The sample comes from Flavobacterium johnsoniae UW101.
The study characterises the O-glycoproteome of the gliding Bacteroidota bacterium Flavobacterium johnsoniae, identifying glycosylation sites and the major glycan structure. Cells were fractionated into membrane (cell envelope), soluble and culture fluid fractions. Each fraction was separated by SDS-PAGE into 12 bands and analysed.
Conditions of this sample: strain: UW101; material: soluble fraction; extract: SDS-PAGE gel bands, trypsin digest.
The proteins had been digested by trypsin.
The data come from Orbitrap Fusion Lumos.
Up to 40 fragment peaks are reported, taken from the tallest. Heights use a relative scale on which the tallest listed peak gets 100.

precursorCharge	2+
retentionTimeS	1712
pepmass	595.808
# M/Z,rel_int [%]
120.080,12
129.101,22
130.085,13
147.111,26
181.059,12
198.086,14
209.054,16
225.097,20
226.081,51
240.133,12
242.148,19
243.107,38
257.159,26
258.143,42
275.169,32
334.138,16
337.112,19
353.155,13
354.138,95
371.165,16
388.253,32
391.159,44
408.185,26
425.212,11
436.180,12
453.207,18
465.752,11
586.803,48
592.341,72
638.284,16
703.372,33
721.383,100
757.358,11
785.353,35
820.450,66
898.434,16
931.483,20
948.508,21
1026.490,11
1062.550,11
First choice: QNQVEGFLQK
How sure: 99%
Not ruled out: none found
Chemical formula: C52H83N15O17
Calculated monoisotopic mass: 1189.6091 Da
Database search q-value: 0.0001
Source protein: Orotate phosphoribosyltransferase (pyrE, A5FGN8)
Position in protein: 109-118
Protein's organism: Flavobacterium johnsoniae
Residues whose order the peaks leave open: G6-F7
Marked peaks: 120.08 -> imm F, 129.10 -> y1-H2O+, 130.09 -> y1-NH3+, 147.11 -> y1+, 225.10 -> b2-H2O+, 226.08 -> b2-NH3+, 242.15 -> int LQ, 243.11 -> b2+, 257.16 -> y2-H2O+, 258.14 -> y2-NH3+, 275.17 -> y2+, 334.14 -> int EGF, 353.16 -> b3-H2O+, 354.14 -> b3-NH3+, 371.17 -> b3+, 388.25 -> y3+, 453.21 -> b4-NH3+, 465.75 -> y8-H2O++, 586.80 -> precursor-H2O++, 592.34 -> y5+, 638.28 -> b6-H2O+, 703.37 -> y6-H2O+, 721.38 -> y6+, 785.35 -> b7-H2O+, 820.45 -> y7+, 898.43 -> b8-H2O+, 931.48 -> y8-NH3+, 948.51 -> y8+, 1026.49 -> b9-H2O+, 1062.55 -> y9+